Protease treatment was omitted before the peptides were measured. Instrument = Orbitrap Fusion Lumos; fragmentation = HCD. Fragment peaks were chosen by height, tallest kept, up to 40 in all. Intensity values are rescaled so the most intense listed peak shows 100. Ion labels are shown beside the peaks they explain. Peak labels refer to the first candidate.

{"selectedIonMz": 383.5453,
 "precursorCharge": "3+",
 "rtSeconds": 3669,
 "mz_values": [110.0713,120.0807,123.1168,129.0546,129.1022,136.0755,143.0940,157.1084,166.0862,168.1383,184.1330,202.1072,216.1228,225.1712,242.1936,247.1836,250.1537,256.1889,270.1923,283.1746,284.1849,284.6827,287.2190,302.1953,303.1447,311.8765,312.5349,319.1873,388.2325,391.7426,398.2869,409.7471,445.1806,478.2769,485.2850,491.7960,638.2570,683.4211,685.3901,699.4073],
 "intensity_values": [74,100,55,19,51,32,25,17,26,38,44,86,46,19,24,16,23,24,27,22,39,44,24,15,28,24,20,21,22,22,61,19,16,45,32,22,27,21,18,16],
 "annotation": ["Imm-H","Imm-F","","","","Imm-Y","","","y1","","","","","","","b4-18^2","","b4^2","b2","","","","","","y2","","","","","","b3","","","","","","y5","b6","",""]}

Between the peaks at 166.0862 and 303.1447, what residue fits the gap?
Delta = 137.0585; match: histidine (H) (residue mass 137.0589).

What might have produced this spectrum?
RIKLGDYHF, probability 99%

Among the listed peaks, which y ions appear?
y1, y2 and y5.

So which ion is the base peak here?
The peak at m/z 120.0807 belongs to Imm-F, i.e. the immonium ion of phenylalanine.